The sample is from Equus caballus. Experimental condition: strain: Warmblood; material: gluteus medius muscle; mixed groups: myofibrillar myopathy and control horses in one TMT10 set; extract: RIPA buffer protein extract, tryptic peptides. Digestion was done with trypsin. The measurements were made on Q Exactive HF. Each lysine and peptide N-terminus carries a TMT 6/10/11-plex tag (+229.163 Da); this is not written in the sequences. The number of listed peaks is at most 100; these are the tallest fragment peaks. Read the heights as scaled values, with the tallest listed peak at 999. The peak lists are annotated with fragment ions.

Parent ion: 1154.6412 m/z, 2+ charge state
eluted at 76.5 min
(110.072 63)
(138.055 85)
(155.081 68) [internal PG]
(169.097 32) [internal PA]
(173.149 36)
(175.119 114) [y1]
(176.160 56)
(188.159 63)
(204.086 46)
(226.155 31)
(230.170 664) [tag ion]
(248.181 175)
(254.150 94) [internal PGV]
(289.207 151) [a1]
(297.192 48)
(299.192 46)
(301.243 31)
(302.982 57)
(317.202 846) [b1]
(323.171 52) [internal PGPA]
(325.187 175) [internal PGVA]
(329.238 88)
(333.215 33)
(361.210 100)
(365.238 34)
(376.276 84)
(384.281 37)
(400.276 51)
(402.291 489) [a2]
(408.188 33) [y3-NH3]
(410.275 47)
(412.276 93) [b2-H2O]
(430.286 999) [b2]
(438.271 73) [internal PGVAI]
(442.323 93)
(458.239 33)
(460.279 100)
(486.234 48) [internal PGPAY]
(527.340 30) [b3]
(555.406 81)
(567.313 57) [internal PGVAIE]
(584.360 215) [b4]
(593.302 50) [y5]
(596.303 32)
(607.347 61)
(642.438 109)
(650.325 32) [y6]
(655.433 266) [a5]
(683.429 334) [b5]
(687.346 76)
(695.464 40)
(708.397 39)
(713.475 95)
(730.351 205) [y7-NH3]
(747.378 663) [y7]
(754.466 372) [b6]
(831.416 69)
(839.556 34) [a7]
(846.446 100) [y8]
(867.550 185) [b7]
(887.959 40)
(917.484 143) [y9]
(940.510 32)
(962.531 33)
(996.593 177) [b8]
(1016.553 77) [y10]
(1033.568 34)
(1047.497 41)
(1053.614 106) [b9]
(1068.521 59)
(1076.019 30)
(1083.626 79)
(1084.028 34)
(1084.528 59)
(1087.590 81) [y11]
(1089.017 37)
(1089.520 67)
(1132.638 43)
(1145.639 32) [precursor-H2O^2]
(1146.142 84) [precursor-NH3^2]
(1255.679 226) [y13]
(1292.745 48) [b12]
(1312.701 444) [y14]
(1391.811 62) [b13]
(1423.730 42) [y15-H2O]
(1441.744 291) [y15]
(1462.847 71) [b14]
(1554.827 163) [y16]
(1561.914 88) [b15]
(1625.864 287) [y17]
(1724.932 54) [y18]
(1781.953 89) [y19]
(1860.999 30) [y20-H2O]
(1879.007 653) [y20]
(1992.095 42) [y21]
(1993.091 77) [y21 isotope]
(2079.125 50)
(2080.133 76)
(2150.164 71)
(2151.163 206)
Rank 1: SLPGVAIEGPAAVAVPGPAYSR
Probability correct: 99%
Mass error: -4.8 ppm | Intensity explained: 76% | Backbone bonds with an ion: 17 of 21 | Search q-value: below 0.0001 | Source protein: Heat shock protein beta-1 (HSPB1, A0A3Q2GTN6) | Precursor neutral mass: 2307.268 Da | Order not shown by the fragments: P10-A11, P18-S21